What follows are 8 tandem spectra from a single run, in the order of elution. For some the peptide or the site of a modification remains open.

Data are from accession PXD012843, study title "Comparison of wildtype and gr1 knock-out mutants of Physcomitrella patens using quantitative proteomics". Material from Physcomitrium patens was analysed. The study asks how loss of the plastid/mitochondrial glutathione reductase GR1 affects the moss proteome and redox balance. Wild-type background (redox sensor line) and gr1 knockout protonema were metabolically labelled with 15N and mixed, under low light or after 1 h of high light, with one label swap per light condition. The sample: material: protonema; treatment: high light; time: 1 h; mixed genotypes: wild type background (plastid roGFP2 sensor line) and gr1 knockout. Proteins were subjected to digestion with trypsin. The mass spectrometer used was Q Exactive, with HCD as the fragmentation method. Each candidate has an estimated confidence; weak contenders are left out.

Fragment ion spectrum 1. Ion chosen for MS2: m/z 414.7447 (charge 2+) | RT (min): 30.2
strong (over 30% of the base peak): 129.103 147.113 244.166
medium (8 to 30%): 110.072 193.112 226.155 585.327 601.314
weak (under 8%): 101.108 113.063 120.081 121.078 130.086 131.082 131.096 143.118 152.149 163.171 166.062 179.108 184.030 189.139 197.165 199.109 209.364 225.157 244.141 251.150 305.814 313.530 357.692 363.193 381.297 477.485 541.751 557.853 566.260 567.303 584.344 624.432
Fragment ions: 147.113 [y1 +K], 244.166 [y2 +P], 585.327 [b5], 129.103 [y1-18], 130.086 [y1-17], 226.155 [y2-18], 567.303 [b5-18], 101.108 [a1]
Best hit: KDDLLPK
Match confidence: 0.25
Alternatives: none
Precursor neutral mass: 827.475 Da

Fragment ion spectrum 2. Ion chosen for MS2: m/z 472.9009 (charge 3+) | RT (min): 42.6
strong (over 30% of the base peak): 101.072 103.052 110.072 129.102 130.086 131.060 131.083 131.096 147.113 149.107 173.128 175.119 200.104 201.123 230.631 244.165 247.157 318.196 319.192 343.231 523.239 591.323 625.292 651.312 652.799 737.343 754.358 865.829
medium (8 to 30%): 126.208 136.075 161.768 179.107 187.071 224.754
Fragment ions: -
Best hit: not identified
Precursor neutral mass: 1415.681 Da

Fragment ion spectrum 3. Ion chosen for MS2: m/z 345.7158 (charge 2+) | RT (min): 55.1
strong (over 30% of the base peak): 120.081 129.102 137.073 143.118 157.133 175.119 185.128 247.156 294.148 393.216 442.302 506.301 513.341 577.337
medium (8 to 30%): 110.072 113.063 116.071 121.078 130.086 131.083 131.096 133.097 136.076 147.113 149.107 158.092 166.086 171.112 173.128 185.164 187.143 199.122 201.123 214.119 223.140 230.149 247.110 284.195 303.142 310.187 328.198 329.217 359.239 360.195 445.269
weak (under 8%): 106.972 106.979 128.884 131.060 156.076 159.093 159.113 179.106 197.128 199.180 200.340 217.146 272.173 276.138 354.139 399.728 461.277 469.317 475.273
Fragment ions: -
Best hit: no peptide assigned
Precursor neutral mass: 689.417 Da

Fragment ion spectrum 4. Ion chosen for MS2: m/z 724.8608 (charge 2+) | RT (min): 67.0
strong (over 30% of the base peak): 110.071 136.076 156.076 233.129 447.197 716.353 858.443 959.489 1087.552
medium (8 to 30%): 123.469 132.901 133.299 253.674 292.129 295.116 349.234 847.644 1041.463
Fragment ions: 858.443 [y9], 959.489 [y10 +T], 1087.552 [y11 +Q], 716.353 [prec-17^2], 292.129 [internal YQ], 136.076 [imm(Y)]
Best hit: TPYQTGPTSGGINR
Match confidence: 0.60
Alternatives: none
Precursor neutral mass: 1447.707 Da

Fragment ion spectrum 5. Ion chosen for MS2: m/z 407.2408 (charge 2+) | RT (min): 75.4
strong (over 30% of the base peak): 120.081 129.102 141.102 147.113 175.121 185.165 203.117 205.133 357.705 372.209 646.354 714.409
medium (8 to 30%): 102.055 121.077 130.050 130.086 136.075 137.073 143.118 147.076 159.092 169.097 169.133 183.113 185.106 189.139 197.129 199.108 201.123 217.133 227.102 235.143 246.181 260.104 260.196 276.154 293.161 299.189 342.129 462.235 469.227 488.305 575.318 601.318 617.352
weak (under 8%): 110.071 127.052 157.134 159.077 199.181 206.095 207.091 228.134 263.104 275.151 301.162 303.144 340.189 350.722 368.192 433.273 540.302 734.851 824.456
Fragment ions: 147.113 [y1 +K], 246.181 [y2 +V], 488.305 [y4 +IE], 617.352 [y5 +E], 714.409 [y6 +P], 357.705 [y6^2], 197.129 [b2 +VP], 129.102 [y1-18], 130.086 [y1-17], 169.133 [a2], 340.189 [internal PEI], 469.227 [internal PEIE], 102.055 [imm(E)]
Best hit: VPEIEVK
Match confidence: 0.85
Alternatives: none
Elemental formula: C37H64N8O12 | Theoretical neutral mass: 812.4644 Da | Share of listed intensity explained: 29% | Cleavages seen: 5 of 6 | Precursor neutral mass: 812.467 Da | Stretches of unproven order: I4-E5

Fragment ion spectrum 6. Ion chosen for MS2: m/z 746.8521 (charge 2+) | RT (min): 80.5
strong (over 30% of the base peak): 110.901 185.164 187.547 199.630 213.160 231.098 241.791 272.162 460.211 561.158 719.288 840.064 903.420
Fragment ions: 719.288 [y6], 903.420 [y8 +AI], 213.160 [b2 +VL], 185.164 [a2]
Best hit: VLEM[Oxidation]TAIDEDGQR
Match confidence: 0.75
Alternatives: none
Precursor neutral mass: 1491.690 Da

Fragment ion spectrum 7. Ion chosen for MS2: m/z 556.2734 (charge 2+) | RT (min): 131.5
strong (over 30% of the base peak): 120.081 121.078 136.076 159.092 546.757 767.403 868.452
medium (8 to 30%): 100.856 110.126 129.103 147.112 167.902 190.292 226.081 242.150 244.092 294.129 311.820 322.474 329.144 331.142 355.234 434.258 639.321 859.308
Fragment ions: 147.112 [y1 +K], 434.258 [y4 +SLS], 767.403 [y6 +WF], 868.452 [y7 +T], 244.092 [b2 +NE], 129.103 [y1-18], 226.081 [b2-18], 120.081 [imm(F)], 159.092 [imm(W)]
Best hit: NETWFSLSK
Match confidence: 0.80
Alternatives: none
Precursor neutral mass: 1110.532 Da

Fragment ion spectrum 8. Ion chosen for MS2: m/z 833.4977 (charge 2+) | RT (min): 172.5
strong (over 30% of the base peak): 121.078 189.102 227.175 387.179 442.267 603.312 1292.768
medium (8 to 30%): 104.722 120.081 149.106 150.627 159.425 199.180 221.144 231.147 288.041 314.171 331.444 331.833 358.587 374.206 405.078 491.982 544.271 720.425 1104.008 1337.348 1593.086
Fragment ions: 442.267 [y4], 1292.768 [y12], 720.425 [y13^2 +M[Oxidation]], 227.175 [b2 +IL], 374.206 [b3 +M[Oxidation]], 199.180 [a2], 314.171 [internal AIE]
Best hit: ILM[Oxidation]PLAIELTLPPTK
Match confidence: 0.55
Alternatives: none
Precursor neutral mass: 1664.981 Da